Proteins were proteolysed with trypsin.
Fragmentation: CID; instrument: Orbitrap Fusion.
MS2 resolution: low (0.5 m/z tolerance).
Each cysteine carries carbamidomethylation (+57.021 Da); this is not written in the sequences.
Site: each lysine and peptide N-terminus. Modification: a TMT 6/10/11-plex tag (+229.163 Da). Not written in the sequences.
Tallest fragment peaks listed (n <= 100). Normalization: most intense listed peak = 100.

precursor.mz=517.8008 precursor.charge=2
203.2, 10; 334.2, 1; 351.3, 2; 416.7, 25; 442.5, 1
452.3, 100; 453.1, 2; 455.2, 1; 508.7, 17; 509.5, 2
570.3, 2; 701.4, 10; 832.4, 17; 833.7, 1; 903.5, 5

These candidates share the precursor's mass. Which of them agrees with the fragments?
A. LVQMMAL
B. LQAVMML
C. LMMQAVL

Select A (LVQMMAL).

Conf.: secure
Peak identities: 203.2 y2, 334.2 y3, 508.7 precursor-H2O++, 570.3 b3, 701.4 b4, 832.4 b5, 903.5 b6